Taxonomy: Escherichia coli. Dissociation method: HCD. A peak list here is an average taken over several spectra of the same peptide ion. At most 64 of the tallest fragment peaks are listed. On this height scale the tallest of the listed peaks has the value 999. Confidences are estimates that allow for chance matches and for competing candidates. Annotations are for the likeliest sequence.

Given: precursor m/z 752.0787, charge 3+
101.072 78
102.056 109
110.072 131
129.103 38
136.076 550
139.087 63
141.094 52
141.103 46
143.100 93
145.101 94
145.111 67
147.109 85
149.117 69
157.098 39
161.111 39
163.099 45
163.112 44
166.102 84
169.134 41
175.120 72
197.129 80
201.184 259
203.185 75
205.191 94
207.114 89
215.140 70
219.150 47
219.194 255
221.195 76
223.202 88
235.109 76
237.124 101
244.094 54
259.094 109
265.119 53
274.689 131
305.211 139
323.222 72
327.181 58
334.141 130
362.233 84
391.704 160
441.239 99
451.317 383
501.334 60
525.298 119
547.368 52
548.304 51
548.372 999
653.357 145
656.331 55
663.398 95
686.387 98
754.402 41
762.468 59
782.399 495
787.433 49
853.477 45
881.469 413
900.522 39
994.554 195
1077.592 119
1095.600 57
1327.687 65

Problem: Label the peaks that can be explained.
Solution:
y2	548.372
Y immonium	136.076
b4	782.399
b5	881.469
y1	451.317
b6	994.554
b3	653.357
whole tag	305.211
y2^2	274.689
b2	525.298
b7-H2O	1077.592
E immonium	102.056
internal TY-CO	237.124
y3	663.398
internal SF-CO	207.114
b1	362.233
internal IT-H2O	197.129
Q immonium	101.072
internal SF	235.109
internal IT	215.140
b9-H2O	1327.687
y4	762.468
b7	1095.600
internal TY	265.119
a5	853.477
a4	754.402

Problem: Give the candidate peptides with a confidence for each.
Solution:
1) [iTRAQ8plex]-GYQEVITYSFVDPK[iTRAQ8plex]	0.99

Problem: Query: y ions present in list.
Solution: y1, y2, y3 and y4.

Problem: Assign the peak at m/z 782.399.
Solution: Peak at m/z 782.399, assigned b4: the first 4 residues (GYQE), charge 1+.

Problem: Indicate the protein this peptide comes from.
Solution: Phenylalanine--tRNA ligase beta subunit (pheT, P07395), residues 506 to 519.

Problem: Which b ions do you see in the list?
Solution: b1, b2, b3, b4, b5, b6 and b7.